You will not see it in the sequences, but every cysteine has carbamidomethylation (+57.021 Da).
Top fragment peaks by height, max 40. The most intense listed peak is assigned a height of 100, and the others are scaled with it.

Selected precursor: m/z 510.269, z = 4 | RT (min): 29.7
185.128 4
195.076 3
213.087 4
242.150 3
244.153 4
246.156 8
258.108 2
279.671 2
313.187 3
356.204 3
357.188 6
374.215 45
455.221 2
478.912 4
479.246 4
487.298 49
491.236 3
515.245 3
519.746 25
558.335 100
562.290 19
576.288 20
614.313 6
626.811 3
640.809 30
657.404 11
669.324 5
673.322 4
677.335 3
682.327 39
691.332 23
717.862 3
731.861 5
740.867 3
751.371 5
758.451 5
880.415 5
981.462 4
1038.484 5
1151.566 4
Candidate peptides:
- AADKEVHETGIETVAIQAR (0.99)
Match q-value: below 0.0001; Species: Chaetomium thermophilum; Measured neutral mass: 2037.047 Da; Stretches of unproven order: A1-D3, K4-E5, A18-R19
Fragment matches: y5 (558.34); y4 (487.30); y3 (374.22); b13-18^2 (682.33); b12^2 (640.81); b10^2 (519.75); b13^2 (691.33); b11^2 (576.29); y6 (657.40); y2 (246.16); y3-17 (357.19); b6 (614.31); b8 (880.42); b7 (751.37); b10 (1038.48); b14-18^2 (731.86); y7 (758.45); y4^2 (244.15); b9 (981.46); b11 (1151.57); internal-AI (185.13); b9^2 (491.24); b5 (515.25); b14^2 (740.87); y3-18 (356.20); internal-AIQ (313.19); internal-IQ (242.15); b3 (258.11); y5^2 (279.67)

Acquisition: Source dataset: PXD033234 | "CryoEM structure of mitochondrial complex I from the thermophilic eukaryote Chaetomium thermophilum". The biological source of the sample is Thermochaetoides thermophila. Recorded for this sample: material: purified mitochondrial complex I. Proteolysis: trypsin. The mass spectrometer used was Orbitrap Fusion Lumos, with HCD as the fragmentation method.